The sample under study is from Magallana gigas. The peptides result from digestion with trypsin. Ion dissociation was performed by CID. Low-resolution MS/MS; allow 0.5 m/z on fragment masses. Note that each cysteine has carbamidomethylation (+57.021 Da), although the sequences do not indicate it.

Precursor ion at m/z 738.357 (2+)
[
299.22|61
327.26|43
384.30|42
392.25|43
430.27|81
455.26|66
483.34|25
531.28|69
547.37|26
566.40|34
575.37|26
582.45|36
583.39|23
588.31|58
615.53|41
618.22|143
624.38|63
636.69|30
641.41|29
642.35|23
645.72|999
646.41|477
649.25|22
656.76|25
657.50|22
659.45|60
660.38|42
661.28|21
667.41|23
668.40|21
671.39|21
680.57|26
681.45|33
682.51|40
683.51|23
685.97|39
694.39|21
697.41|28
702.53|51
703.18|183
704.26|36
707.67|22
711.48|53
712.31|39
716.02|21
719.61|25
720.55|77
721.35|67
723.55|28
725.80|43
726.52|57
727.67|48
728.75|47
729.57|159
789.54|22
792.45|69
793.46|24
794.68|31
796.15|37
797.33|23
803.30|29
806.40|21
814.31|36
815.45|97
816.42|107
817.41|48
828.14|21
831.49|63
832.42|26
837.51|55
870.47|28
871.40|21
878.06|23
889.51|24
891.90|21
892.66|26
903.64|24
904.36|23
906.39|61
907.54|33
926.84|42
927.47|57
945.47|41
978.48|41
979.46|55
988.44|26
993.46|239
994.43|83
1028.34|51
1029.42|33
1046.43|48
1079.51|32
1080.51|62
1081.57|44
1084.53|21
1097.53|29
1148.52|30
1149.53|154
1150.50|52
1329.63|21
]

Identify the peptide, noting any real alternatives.
YYGVSNFGPVNMK (90%)

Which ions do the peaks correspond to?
[(299.22, "a2"), (327.26, "b2"), (392.25, "y3"), (455.26, "a4"), (483.34, "b4"), (588.31, "y5"), (645.72, "y6"), (729.57, "prec-H2O++"), (792.45, "y7"), (793.46, "y7 iso1"), (814.31, "b7-NH3"), (831.49, "b7"), (832.42, "b7 iso1"), (906.39, "y8"), (907.54, "y8 iso1"), (993.46, "y9"), (994.43, "y9 iso1"), (1084.53, "b10"), (1149.53, "y11"), (1150.50, "y11 iso1"), (1329.63, "b12")]

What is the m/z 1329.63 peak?
The ion observed at m/z 1329.63 is b12. It represents the first 12 residues (YYGVSNFGPVNM), charge 1+.

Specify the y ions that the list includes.
y3, y5, y6, y7, y8, y9 and y11.

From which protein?
NADP-dependent oxidoreductase domain-containing protein (CGI_10014226, K1QZX9), residues 151 to 163 (shared; other genes: 4).